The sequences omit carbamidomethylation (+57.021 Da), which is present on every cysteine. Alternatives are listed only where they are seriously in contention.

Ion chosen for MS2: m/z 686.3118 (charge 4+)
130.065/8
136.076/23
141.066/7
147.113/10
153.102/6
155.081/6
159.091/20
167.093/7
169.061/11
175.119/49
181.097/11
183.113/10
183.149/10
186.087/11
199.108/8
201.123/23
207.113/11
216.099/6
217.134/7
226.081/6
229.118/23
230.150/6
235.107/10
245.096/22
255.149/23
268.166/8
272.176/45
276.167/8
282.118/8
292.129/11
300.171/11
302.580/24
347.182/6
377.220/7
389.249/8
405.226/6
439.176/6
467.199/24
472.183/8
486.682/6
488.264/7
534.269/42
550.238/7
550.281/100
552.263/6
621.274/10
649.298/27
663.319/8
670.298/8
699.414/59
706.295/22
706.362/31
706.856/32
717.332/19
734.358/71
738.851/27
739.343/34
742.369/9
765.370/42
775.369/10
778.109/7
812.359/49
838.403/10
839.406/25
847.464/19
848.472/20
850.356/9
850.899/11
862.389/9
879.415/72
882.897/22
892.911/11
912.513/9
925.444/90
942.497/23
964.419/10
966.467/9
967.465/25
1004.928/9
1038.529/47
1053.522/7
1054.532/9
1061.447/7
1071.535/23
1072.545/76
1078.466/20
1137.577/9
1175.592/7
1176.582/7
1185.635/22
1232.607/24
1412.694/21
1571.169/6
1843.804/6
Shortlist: {"ANSGHPGLPM[Oxidation]GCAPM[Oxidation]GHILYDEVMR": "99%"}
Modifications: oxidation on M10 and oxidation on M15 | Formula: C115H180N34O36S4 | Matched intensity: 40% | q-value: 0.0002 | Protein match: transketolase (KK1_031309, A0A151RWZ7) | Residues: 103-127 | Species: Cajanus cajan | Residues whose order the peaks leave open: A1-N2, S3-H5, P6-G7, P9-M10, G11-A13, P14-M15, V23-M24
Peak annotations: 925.444: y(7), 734.358: b(8), 812.359: y(6), 175.119: y(1), 1038.529: y(8), 534.269: y(4), 765.370: y(13)-H2O++, 706.856: y(12)-CH4SO++, 706.362: a(8), 649.298: y(5), 738.851: y(12)++, 1232.607: y(10), 467.199: b(5), 136.076: Imm-Y, 882.897: y(15)++, 1412.694: y(12)-CH4SO, 717.332: b(8)-NH3, 186.087: b(2), 850.899: y(15)-CH4SO++, 169.061: b(2)-NH3, 621.274: b(7), 670.298: y(17)+++, 268.166: int. PGL, 282.118: int. SGH, 1175.592: y(9), 552.263: int. PM[Oxidation]GHI, 405.226: y(3), 439.176: int. PM[Oxidation]GH

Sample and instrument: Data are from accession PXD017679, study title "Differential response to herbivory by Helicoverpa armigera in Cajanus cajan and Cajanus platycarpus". Species: Cajanus cajan. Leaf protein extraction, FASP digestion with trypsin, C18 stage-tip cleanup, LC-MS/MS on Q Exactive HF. Sample details: material: leaf. Protein cleavage by trypsin. Instrument | Q Exactive HF.